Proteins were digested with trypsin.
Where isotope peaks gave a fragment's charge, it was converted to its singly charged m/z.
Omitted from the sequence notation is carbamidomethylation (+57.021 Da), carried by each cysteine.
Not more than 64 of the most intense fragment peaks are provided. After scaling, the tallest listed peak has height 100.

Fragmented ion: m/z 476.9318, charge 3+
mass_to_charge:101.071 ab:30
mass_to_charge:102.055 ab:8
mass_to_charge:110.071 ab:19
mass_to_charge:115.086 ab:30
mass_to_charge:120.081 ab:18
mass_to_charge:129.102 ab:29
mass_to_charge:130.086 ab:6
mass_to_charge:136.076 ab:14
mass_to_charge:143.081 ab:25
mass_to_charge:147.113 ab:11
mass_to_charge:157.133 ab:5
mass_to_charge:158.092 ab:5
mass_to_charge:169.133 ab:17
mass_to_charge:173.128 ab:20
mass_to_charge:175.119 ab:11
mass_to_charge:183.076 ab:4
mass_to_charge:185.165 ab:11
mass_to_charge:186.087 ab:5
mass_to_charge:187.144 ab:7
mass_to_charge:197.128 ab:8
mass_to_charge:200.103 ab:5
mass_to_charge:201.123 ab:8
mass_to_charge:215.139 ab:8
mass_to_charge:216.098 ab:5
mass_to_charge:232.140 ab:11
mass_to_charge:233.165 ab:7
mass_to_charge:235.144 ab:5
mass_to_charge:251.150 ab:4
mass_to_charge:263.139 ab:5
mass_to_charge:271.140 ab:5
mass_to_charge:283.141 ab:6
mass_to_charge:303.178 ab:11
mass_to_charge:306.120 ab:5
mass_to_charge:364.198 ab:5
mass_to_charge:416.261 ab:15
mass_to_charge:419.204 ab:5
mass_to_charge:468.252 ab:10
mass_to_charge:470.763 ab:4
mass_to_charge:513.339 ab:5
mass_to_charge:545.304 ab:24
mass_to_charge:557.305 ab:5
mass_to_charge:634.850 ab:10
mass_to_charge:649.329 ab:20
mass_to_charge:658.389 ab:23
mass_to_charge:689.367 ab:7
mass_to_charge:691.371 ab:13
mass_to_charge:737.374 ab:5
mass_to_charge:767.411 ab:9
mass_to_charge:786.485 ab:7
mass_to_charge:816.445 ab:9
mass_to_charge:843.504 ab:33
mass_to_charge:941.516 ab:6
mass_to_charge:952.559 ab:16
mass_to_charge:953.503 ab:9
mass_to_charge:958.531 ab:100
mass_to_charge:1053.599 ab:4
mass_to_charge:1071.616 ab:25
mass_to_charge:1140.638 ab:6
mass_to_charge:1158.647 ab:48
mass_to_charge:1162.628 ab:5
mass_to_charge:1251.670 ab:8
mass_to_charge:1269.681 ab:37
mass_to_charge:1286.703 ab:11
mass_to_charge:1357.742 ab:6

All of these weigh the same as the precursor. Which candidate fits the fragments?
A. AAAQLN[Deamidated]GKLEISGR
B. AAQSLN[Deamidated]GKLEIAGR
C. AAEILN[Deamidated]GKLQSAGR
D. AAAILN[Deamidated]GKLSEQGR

Choose B, AAQSLN[Deamidated]GKLEIAGR. The b and y ions that match come to 5 for A, 15 for B, 6 for C and 6 for D.

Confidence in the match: high
Marked peaks:
ion	m/z
imm Q	101.071
imm E	102.055
a2	115.086
b2	143.081
y1-NH3	158.092
SL-CO internal	173.128
y1	175.119
AQ internal	200.103
SL internal	201.123
QS internal	216.098
y2	232.140
b3	271.140
y3	303.178
y4	416.261
y9-H2O(2+)	470.763
y5	545.304
y12-H2O(2+)	634.850
y6	658.389
y7	786.485
y8	843.504
y9	958.531
y10-H2O	1053.599
y10	1071.616
y11-H2O	1140.638
y11	1158.647
y12-NH3	1269.681
y12	1286.703
y13	1357.742